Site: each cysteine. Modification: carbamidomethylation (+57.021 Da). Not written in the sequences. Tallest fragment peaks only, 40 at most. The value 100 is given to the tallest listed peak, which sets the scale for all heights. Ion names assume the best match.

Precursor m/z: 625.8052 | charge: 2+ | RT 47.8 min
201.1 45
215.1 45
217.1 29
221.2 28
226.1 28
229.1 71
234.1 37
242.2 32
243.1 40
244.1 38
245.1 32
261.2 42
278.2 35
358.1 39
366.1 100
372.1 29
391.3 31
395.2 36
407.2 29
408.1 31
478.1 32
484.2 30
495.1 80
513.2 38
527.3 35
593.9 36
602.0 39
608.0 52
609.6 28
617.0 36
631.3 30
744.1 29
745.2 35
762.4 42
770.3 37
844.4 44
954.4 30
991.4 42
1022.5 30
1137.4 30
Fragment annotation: y2 278.2, y3 391.3, y6 762.4, y8 1022.5, y9 1137.4, b2 229.1, b3 358.1, a2 201.1, parent-18^2 617.0
Peptide call: LDEMEELLMK [confident]
PTMs: none | Bond coverage: 6 of 9 | Protein: Oligopeptidase PepF (pepF, O31605) | Taxon: Bacillus subtilis | Measured neutral mass: 1249.596 Da | Residues the ladder does not order: E5-L7, M9-K10

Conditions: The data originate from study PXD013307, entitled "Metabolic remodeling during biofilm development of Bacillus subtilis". The sample is from Bacillus subtilis subsp. subtilis NCIB 3610 = ATCC 6051 = DSM 10. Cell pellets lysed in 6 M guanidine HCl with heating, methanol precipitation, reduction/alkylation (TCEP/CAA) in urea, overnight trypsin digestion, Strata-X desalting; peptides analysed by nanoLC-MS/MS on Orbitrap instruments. Sample details: strain: NCIB 3610; material: pellicle biofilm cells; time: 32 h. Proteins were digested with trypsin. Tandem mass spectra were obtained by HCD. Low-resolution MS/MS; allow 0.5 m/z on fragment masses.